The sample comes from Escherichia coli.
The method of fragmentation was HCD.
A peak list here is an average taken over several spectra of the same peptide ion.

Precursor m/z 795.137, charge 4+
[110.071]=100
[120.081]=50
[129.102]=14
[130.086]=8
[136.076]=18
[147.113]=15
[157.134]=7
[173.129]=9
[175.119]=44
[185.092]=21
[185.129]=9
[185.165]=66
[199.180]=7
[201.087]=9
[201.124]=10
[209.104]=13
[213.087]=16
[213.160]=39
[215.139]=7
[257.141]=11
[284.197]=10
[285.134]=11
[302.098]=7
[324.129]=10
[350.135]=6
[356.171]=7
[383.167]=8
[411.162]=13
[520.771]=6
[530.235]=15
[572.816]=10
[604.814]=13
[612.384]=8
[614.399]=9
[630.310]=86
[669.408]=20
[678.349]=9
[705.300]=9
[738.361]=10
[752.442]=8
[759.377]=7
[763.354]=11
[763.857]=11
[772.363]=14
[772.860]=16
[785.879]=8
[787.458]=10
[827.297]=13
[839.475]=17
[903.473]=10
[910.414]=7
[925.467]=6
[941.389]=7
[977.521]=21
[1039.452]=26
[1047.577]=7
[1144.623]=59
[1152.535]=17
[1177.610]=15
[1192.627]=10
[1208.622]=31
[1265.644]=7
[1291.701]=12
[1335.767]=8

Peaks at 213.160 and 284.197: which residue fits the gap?
A residue mass of 71.037, that of alanine (A), matches the observed gap of 71.037.

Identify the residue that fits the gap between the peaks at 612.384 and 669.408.
The difference is 57.024, which corresponds to glycine (G), residue mass 57.021.

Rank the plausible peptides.
- VLAEMGHGDEIIFSDAHFPAHSM[+15.9949]GPQVIR (prob. 99%)

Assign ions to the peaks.
y1	175.12
y5	612.38
y6	669.41
y8	903.47
y9++	520.77
y11	1208.62
y11++	604.81
y12++	678.35
b2	213.16
b3	284.20
b7	738.36
b9	910.41
b10	1039.45
b11	1152.54
y7-CH4SO	752.44
y8-CH4SO	839.48
y10-CH4SO	1047.58
y11-CH4SO	1144.62
y11-CH4SO++	572.82
y12-CH4SO	1291.70
a2	185.17
int LA-CO	157.13
int LA	185.13
int AE	201.09
int AH	209.10
int HF-CO	257.14
int HF	285.13
int GDE	302.10
int DAH	324.13
int FSD	350.14
int AHF	356.17
int SDAH	411.16
Imm-H	110.07
Imm-F	120.08

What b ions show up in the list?
b2, b3, b7, b9, b10 and b11.